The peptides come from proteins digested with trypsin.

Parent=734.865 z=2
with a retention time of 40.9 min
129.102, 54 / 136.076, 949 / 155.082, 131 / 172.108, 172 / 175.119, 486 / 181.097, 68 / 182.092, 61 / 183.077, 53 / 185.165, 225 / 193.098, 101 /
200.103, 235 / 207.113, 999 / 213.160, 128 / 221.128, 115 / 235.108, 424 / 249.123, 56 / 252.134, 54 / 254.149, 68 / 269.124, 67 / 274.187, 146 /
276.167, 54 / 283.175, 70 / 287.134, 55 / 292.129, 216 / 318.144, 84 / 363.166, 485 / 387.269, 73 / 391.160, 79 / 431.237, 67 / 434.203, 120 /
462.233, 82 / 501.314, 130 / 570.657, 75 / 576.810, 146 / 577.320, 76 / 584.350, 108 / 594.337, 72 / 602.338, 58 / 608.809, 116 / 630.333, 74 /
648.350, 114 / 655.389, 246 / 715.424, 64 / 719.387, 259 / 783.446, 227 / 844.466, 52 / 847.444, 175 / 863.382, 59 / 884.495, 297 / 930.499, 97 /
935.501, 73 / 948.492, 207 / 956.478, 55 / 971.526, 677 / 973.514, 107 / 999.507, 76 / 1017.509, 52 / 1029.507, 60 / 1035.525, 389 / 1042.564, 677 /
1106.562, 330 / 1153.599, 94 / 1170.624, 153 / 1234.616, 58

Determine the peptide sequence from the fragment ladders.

The precursor m/z of 734.865 at charge 2+ translates to a neutral mass of 1467.715 Da.

y ladder, starting at 19.018 for water plus a proton, read from the C-terminus:
y1 175.119: +156.101 = R
y2 274.187: +99.068 = V
y3 387.269: +113.082 = L/I
y4 501.314: +114.045 = N
y5 648.350: +147.036 = M(+15.99)
y6 719.387: +71.037 = A
y7 847.444: +128.057 = Q
y8 948.492: +101.048 = T
y9 1035.525: +87.033 = S
y10 1106.562: +71.037 = A
y11 1234.616: +128.054 = Q
MH+ minus the last y ion: 234.11 = a mass that would fit A + Y, or F + S, or H + P

b series (read from the N-terminus; start 1.007, a proton):
b2 235.108: +234.101 = a mass that would fit A + Y, or F + S, or H + P
b3 363.166: +128.058 = Q
b4 434.203: +71.037 = A

That gives (234.101 Da)QASTQAM[Oxidation]NLVR; these steps do not settle the rest. L = Leu or Ile.

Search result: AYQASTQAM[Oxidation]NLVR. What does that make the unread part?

234.101: AY, 234.100 by calculation
Calculated mass 1467.714 Da; observed 1467.715 Da.

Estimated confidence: high
Fragment annotation:
mz,ion
175.12,y1
274.19,y2
387.27,y3
501.31,y4
648.35,y5
719.39,y6
847.44,y7
948.49,y8
1035.53,y9
1106.56,y10
1234.62,y11
235.11,b2
363.17,b3
434.20,b4
584.35,y5-CH4SO
655.39,y6-CH4SO
783.45,y7-CH4SO
884.50,y8-CH4SO
971.53,y9-CH4SO
1017.51,y9-H2O
1042.56,y10-CH4SO
1170.62,y11-CH4SO
608.81,y11-H2O^2
207.11,a2
172.11,internal-QA-CO
185.17,internal-LV-CO
200.10,internal-QA
213.16,internal-LV
269.12,internal-QAS-H2O
287.13,internal-QAS
292.13,internal-YQ
136.08,Imm-Y